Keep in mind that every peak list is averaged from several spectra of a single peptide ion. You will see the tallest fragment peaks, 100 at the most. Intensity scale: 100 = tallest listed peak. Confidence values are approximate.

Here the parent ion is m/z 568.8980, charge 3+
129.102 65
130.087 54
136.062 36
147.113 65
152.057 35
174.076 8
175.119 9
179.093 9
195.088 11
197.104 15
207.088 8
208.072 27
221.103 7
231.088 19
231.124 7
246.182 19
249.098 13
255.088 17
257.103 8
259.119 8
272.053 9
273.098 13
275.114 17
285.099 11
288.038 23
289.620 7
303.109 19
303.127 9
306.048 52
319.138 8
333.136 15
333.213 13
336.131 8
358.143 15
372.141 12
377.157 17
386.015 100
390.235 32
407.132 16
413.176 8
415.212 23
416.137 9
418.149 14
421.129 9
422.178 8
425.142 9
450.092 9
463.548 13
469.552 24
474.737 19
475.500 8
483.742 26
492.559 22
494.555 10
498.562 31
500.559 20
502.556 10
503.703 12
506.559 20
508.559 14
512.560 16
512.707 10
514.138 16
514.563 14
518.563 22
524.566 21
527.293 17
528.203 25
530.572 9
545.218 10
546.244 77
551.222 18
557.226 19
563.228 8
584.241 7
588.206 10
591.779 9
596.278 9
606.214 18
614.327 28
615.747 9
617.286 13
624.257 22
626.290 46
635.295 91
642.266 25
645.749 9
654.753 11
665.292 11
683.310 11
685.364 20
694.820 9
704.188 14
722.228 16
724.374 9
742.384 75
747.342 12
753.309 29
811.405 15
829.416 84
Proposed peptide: MSHS[Phospho]TDHSGASHGSVK [0.70] / MS[Phospho]HSTDHSGASHGSVK [0.20] / MSHST[Phospho]DHSGASHGSVK [0.10]
Too few site-determining ions to place the modification firmly.
Ion assignments (first sequence): 129.102 y1-H2O, 130.087 y1-NH3, 147.113 y1, 246.182 y2, 303.127 int. SGAS, 333.213 y3, 390.235 y4, 415.212 y9²⁺, 474.737 y10-H2O²⁺, 483.742 y10²⁺, 527.293 y5, 563.228 parent-NH3³⁺, 591.779 y12²⁺, 614.327 y6, 626.290 y13-H3PO4²⁺, 685.364 y7, 694.820 y14-H3PO4²⁺, 724.374 y8-H2O, 742.384 y8, 811.405 y9-H2O, 829.416 y9

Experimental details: Taxon: Escherichia coli. Fragmented using HCD.